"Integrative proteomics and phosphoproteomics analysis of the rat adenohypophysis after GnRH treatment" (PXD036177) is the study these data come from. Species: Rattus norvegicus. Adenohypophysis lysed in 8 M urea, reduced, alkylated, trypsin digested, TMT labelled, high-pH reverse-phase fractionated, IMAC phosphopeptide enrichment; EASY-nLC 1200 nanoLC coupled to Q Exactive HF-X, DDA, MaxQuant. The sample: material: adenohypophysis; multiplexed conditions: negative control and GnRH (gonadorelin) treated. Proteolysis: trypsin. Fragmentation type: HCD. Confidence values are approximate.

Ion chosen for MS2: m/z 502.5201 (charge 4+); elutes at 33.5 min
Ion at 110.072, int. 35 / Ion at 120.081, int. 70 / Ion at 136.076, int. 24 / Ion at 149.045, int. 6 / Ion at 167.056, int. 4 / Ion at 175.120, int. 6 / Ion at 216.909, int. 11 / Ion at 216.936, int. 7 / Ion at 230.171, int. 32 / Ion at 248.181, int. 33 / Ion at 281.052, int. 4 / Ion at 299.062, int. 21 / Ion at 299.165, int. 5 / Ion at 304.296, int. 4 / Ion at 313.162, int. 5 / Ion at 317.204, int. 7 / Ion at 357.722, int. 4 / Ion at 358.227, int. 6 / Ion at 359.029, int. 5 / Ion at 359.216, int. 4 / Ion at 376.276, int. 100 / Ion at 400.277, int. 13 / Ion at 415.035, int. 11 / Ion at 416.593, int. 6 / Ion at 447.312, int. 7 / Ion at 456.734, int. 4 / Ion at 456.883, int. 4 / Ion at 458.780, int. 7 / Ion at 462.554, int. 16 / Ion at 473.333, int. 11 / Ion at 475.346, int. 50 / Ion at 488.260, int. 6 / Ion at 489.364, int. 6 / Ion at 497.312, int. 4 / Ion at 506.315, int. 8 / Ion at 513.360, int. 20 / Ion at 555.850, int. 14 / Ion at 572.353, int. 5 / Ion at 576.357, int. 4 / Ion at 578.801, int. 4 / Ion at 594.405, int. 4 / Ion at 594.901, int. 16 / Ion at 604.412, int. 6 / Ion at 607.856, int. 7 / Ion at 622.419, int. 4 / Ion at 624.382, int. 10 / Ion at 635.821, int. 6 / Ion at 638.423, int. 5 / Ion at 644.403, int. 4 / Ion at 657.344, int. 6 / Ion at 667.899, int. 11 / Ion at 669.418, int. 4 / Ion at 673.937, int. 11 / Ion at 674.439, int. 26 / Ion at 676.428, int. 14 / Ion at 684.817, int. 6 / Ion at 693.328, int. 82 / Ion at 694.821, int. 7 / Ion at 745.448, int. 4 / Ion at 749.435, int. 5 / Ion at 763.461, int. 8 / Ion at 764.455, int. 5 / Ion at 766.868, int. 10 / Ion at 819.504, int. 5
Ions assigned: 376.276 is y1 +K[+229.1629] | 475.346 is y2 +V | 622.419 is y3 +F | 359.216 is b1 +[+229.1629]-E | 488.260 is b2 +E | 313.162 is b3++ +H | 456.734 is b5++ +MR | 578.801 is b7++ +PF | 635.821 is b8++ +N | 693.328 is b9++ +D | 462.554 is b9+++ | 766.868 is b10++ +F | 684.817 is b9-NH3++ | 110.072 is imm H | 120.081 is imm F | 230.171 is cleaved tag
Top candidate: [+229.1629]-EEHMRPFNDFVK[+229.1629]
Estimated confidence: 99%
Mods: a TMT 6/10/11-plex tag on the N-terminus and a TMT 6/10/11-plex tag on K12 | Calculated monoisotopic mass: 2006.0450 Da | Share of listed intensity explained: 51% | Protein: Neurofibromin (Nf1, P97526) | Species: Rattus norvegicus | Residues whose order the peaks leave open: M4-R5, P6-F7